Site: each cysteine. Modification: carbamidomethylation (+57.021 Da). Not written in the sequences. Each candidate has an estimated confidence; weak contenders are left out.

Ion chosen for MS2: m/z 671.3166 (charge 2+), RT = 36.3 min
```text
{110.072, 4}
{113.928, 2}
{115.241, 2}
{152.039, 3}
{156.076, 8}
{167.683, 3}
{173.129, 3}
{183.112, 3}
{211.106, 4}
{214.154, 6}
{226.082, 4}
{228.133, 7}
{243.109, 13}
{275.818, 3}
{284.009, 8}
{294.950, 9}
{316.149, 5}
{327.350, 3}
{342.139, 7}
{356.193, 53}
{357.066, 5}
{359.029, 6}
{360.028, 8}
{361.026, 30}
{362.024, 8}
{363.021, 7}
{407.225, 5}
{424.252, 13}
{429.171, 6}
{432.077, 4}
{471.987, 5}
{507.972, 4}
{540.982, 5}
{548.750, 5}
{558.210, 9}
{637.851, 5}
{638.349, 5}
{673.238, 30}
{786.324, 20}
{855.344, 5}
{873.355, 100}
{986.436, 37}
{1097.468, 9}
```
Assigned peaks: y1 +H at 156.076; y3 +GE at 342.139; y4 +S at 429.171; y5 +E at 558.210; y6 +D at 673.238; y7 +L at 786.324; y8 +S at 873.355; y9 +I at 986.436; b2 +IN at 228.133; b3 +Q at 356.193; y8-H2O at 855.344; y10-NH3 at 1097.468; y10-H2O 2+ at 548.750; b2-NH3 at 211.106; int NQ at 243.109; int SLD at 316.149; Imm-H at 110.072
Top candidate: INQISLDESGEH
Conf.: very strong
PTMs: none; Calculated mass: 1340.6208 Da; Backbone bonds with an ion: 9 of 11; Protein match: Vacuolar protein sorting-associated protein 41 homolog (VPS41, P49754); Location: 87-98; Protein's organism: Homo sapiens; Neutral mass: 1340.619 Da; Order not fixed by the main ion series: I1-N2, G10-E11

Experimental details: The sample was obtained from Homo sapiens. Dissociation method: HCD.